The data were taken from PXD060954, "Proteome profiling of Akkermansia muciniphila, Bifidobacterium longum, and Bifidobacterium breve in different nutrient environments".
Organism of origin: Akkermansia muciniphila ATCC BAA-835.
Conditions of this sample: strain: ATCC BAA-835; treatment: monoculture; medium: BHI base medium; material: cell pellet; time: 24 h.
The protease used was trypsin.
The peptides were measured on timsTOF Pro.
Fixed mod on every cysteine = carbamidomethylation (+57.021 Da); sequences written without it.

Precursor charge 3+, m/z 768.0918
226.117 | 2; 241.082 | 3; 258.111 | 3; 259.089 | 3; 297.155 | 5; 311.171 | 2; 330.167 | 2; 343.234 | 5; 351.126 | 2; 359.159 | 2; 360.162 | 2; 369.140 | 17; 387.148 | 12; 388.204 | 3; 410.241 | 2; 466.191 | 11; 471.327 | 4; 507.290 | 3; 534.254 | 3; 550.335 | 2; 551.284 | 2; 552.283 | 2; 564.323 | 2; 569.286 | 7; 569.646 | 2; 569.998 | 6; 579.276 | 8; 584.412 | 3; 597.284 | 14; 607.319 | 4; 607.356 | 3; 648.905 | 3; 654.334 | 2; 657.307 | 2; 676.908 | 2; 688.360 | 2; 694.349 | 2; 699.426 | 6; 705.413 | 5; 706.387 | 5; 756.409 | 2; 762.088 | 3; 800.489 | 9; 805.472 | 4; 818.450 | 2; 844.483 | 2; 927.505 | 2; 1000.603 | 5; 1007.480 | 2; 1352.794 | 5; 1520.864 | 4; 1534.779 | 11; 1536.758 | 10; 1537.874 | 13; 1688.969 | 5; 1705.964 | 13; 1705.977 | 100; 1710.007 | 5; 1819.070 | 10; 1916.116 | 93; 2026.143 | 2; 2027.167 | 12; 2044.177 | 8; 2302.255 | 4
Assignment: EEQPLPAQGGPVVSITDLKPVK
Confidence: 0.99
Chemical formula: C103H172N26O33
Monoisotopic mass: 2301.2580 Da
Share of listed intensity explained: 79%
Bond coverage: 16 of 21
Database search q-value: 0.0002
Protein match: Aspartyl protease (Amuc_0473, B2UNU1)
Protein positions: 25-46
Precursor neutral mass: 2301.254 Da
Cleavage: one end was not made by the enzyme
Peak assignments: y3 343.234; y4 471.327; y5 584.412; y6 699.426; y7 800.489; y9 1000.603; y10++ 550.335; y13 1352.794; y13++ 676.908; y14++ 705.413; y15 1537.874; y17 1705.977; y18 1819.070; y19 1916.116; y20 2044.177; b2 259.089; b3 387.148; b5 597.284; b6 694.349; b10 1007.480; y15-NH3 1520.864; y17-NH3 1688.969; y17-H2O++ 844.483; y20-H2O 2026.143; y20-NH3 2027.167; b2-H2O 241.082; b3-H2O 369.140; b4-H2O 466.191; b5-H2O 579.276; a3 359.159; prec-H2O+++ 762.088; prec 2302.255; internal QP 226.117; internal PAQ 297.155; internal GGPV 311.171; internal ITD 330.167; internal LPAQ 410.241; internal PLPAQ 507.290